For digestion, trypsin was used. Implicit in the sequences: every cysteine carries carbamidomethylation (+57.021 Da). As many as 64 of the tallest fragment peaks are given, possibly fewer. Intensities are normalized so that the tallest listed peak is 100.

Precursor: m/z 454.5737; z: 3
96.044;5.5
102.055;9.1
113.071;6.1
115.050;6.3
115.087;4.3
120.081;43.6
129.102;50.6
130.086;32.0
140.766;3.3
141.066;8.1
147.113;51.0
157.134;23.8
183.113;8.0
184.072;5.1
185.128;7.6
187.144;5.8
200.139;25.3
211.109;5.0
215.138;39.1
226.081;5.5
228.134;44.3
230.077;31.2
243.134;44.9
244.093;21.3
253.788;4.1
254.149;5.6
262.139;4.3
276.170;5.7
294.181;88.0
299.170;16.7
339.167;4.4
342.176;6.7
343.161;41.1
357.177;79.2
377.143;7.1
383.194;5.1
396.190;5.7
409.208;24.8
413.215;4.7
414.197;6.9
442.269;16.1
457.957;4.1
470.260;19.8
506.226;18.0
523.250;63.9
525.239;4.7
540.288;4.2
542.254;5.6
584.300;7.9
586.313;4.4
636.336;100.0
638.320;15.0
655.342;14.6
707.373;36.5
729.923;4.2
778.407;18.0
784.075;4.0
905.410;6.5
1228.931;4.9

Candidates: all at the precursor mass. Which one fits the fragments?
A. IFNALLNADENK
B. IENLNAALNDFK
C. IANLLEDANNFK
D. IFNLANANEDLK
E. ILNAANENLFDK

Selected: B, IENLNAALNDFK.

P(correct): 99%
Explained peaks:
immonium E	102.055
immonium F	120.081
y1-H2O	129.102
y1-NH3	130.086
y1	147.113
int(AL-CO)	157.134
int(AL)	185.128
int(NL-CO)	200.139
a2	215.138
int(EN-H2O)	226.081
int(NL)	228.134
int(ND)	230.077
b2	243.134
int(EN)	244.093
y2-H2O	276.170
y2	294.181
int(LNA)	299.170
b3-H2O	339.167
int(NLN)	342.176
int(LND)	343.161
b3	357.177
int(NDF)	377.143
y3	409.208
int(NLNA)	413.215
int(ALND)	414.197
a4	442.269
b4	470.260
y4-NH3	506.226
y4	523.250
b5	584.300
y5	636.336
b6-NH3	638.320
b6	655.342
y6	707.373
y7	778.407